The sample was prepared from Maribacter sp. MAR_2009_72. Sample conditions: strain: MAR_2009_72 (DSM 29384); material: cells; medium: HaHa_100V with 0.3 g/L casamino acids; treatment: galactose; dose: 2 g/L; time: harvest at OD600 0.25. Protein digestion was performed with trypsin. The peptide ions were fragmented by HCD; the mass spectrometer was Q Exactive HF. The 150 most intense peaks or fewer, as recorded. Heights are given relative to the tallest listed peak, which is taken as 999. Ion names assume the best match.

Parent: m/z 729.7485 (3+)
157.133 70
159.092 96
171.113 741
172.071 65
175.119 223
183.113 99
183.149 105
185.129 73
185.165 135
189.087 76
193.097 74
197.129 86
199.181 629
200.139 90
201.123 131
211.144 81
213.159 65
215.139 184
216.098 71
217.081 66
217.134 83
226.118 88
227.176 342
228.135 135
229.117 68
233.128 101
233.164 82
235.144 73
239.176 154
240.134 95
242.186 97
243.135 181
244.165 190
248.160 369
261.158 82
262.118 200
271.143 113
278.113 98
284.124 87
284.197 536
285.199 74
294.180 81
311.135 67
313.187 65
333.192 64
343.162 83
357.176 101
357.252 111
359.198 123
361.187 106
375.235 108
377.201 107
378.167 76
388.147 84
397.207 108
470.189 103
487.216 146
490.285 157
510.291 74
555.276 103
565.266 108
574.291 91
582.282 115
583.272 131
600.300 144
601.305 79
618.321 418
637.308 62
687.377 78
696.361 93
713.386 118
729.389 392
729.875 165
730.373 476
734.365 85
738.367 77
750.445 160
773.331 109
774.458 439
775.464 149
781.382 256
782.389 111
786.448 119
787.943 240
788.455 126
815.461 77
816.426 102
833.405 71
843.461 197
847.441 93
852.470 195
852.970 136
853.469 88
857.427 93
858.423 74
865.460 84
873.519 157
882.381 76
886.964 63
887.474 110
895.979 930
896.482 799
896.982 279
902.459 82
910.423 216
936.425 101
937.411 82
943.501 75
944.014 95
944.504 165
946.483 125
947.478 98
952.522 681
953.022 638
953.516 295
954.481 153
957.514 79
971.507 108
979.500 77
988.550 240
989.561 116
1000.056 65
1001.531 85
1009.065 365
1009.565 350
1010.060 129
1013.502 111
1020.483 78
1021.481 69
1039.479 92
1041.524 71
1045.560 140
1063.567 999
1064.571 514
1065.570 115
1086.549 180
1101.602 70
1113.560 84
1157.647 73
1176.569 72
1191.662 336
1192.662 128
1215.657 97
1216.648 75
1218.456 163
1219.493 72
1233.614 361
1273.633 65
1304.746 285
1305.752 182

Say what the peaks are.
* 248.160 = y(2)
* 377.201 = y(3)
* 490.285 = y(4)
* 750.445 = y(6)
* 865.460 = y(7)
* 1063.567 = y(9)
* 1191.662 = y(10)
* 1304.746 = y(11)
* 787.943 = y(14)(2+)
* 852.470 = y(15)(2+)
* 895.979 = y(16)(2+)
* 952.522 = y(17)(2+)
* 1009.065 = y(18)(2+)
* 171.113 = b(2)
* 284.197 = b(3)
* 1045.560 = y(9)-H2O
* 843.461 = y(15)-H2O(2+)
* 887.474 = y(16)-NH3(2+)
* 944.014 = y(17)-NH3(2+)
* 1000.056 = y(18)-H2O(2+)
* 388.147 = internal-SEGN
* 574.291 = internal-PTDFL
* 285.199 = b(3) M+1
* 852.970 = y(15)(2+) M+1
* 853.469 = y(15)(2+) M+2
* 896.482 = y(16)(2+) M+1
* 896.982 = y(16)(2+) M+2
* 953.022 = y(17)(2+) M+1
* 953.516 = y(17)(2+) M+2
* 1009.565 = y(18)(2+) M+1
* 1010.060 = y(18)(2+) M+2
* 1064.571 = y(9) M+1
* 1065.570 = y(9) M+2
* 1192.662 = y(10) M+1
* 1305.752 = y(11) M+1

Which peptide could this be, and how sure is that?
AVILSEGNVLKPTDFLLETK 0.99

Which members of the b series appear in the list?
b2 and b3.